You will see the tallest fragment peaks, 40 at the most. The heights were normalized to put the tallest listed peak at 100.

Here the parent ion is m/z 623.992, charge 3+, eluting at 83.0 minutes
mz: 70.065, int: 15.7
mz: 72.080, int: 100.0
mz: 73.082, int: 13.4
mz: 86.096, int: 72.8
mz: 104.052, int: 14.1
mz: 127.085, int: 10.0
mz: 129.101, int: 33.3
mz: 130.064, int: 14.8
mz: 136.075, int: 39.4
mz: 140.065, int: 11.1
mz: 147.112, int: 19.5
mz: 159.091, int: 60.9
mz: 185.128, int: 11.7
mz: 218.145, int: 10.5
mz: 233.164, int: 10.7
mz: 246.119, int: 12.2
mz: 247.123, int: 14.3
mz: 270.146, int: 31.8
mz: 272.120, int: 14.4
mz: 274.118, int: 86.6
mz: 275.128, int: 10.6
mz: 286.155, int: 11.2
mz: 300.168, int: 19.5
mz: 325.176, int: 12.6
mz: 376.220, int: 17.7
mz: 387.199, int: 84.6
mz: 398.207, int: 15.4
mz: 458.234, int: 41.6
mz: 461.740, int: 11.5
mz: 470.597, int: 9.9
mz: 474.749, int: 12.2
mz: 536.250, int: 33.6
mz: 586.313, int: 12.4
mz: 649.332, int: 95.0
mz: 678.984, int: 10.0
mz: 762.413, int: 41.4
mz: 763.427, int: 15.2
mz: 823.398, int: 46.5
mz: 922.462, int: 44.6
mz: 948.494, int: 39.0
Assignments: 147.11 is y1 +K, 376.22 is y4 +SAA, 536.25 is y5 +C(+57.02), 649.33 is y6 +I, 325.18 is y6++, 762.41 is y7 +L, 948.49 is y8 +W, 474.75 is y8++, 823.40 is b7, 922.46 is b8 +V, 461.74 is b8++, 129.10 is y1-H2O, 286.16 is internal-VW, 300.17 is internal-WL, 70.07 is imm. P, 72.08 is imm. V, 86.10 is imm. L/I, 136.08 is imm. Y, 159.09 is imm. W, 73.08 is imm. V iso1
Matches:
1. VKDPYGYVWLIC(+57.02)SAAK (highly likely)
Mods: carbamidomethylation on C12 | Molecular formula: C88H132N20O23S | Backbone bonds with an ion: 7 of 15 | Protein match: VOC domain-containing protein (L484_015849, W9RDZ4)

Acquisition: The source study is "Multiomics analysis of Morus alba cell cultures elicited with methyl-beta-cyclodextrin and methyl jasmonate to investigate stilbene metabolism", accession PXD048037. Taxonomy: Morus alba. The peptides come from proteins digested with trypsin. Note that the data were acquired on 6550 iFunnel Q-TOF LC/MS with CID fragmentation.